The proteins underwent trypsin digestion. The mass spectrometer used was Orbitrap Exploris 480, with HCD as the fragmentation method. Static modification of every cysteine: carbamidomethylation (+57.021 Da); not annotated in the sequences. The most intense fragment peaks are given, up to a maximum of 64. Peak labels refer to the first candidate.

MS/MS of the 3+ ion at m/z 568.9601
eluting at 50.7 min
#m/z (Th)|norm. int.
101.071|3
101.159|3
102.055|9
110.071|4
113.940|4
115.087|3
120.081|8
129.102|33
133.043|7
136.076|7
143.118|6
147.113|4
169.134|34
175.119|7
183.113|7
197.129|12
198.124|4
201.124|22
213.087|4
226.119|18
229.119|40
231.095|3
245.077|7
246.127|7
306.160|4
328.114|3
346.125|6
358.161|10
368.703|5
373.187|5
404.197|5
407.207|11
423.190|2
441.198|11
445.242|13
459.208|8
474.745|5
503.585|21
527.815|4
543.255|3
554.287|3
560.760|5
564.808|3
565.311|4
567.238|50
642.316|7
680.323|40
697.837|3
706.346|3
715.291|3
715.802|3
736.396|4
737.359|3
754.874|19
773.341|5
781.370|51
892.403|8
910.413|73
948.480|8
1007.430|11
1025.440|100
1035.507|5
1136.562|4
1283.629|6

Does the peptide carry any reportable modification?
No modification to report.

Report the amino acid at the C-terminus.
K = lysine.

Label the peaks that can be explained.
101.071 imm. Q, 120.081 imm. F, 129.102 y(1)-H2O, 136.076 imm. Y, 147.113 y(1), 169.134 a(2), 197.129 b(2), 368.703 y(6) 2+, 445.242 y(4), 474.745 y(8) 2+, 503.585 y(13) 3+, 642.316 y(11) 2+, 697.837 y(12)-NH3 2+, 706.346 y(12) 2+, 736.396 y(6), 754.874 y(13) 2+, 948.480 y(8), 1035.507 y(9), 1136.562 y(10), 1283.629 y(11)

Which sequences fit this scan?
PVPQFTSPDYKPSNK (prob. 99%)